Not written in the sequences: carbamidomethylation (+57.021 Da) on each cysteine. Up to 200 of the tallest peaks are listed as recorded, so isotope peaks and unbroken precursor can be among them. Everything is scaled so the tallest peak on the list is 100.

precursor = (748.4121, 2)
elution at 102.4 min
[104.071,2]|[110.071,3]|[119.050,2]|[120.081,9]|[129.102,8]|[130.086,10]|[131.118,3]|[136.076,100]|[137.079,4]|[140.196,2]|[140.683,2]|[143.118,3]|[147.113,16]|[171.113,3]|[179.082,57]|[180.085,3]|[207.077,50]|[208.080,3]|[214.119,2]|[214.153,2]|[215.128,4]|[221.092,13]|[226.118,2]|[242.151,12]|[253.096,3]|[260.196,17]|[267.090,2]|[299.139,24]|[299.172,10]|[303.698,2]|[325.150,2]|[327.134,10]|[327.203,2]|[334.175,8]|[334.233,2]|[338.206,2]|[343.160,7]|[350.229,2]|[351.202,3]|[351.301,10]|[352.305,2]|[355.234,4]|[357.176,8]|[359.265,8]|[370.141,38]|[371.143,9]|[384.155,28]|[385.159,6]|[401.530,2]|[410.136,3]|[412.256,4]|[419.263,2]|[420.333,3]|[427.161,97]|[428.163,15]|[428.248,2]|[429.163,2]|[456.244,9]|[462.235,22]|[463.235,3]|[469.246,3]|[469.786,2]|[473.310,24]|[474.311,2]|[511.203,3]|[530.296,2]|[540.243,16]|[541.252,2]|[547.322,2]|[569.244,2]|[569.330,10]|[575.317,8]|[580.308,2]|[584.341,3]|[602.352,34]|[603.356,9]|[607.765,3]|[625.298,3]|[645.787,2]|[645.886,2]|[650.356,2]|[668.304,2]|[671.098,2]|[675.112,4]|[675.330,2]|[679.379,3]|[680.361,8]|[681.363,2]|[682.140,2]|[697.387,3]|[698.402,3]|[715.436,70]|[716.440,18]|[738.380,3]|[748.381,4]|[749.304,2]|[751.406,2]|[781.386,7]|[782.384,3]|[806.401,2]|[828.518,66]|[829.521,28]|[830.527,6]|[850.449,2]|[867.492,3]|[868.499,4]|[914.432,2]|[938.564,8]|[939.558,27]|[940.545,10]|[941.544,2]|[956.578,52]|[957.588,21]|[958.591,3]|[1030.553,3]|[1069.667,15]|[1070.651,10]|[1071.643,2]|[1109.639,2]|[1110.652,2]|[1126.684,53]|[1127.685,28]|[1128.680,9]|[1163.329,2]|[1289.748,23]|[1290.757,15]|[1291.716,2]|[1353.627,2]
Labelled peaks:
y1+ +K: 147.113
y2+ +I: 260.196
y3+ +V: 359.265
y4+ +N: 473.310
y5+ +E: 602.352
y6+ +L: 715.436
y7+ +I: 828.518
y8+ +Q: 956.578
y9+ +L: 1069.667
y10+ +G: 1126.684
y11+ +Y: 1289.748
b1+ +[Carbamyl]-Y: 207.077
b2+ +Y: 370.141
b3+ +G: 427.161
b4+ +L: 540.243
b5+ +Q: 668.304
b6+ +I: 781.386
y1-H2O+: 129.102
y1-NH3+: 130.086
y5-H2O+: 584.341
y8-H2O+: 938.564
y8-NH3+: 939.558
y8-H2O++: 469.786
a1+: 179.082
internal-GL-CO: 143.118
internal-GL: 171.113
internal-NV: 214.119
internal-YG: 221.092
internal-LQ: 242.151
internal-GLQ: 299.172
internal-ENV-H2O: 325.150
internal-NVI: 327.203
internal-YGL: 334.175
internal-ENV: 343.160
internal-LQI: 355.234
internal-LEN: 357.176
internal-GLQI: 412.256
internal-LENV: 456.244
internal-YGLQ: 462.235
Imm-Y: 136.076
Imm-Y 13C: 137.079
a1+ 13C: 180.085
b1+ 13C: 208.080
b2+ 13C: 371.143
b3+ 13C: 428.163
b3+ 13C2: 429.163
internal-YGLQ 13C: 463.235
y4+ 13C: 474.311
y5+ 13C: 603.356
y6+ 13C: 716.440
b6+ 13C: 782.384
y7+ 13C: 829.521
y7+ 13C2: 830.527
y8+ 13C: 957.588
y8+ 13C2: 958.591
y10+ 13C: 1127.685
y10+ 13C2: 1128.680
y11+ 13C: 1290.757
Ranking:
  [Carbamyl]-YYGLQILENVIK (confident)
PTMs: carbamylation on the N-terminus
Precursor mass error: +0.9 ppm
Matched intensity: 80%
From protein: Exportin-1 (XPO1, O14980)
Observed mass: 1494.810 Da
Residues whose order the peaks leave open: none

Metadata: Sampled organism(s): Homo sapiens. Sample details: strain: U2OS; extract: His10-SUMO-2 conjugate purification (denaturing). Enzyme: trypsin. Which fragmentation method? HCD.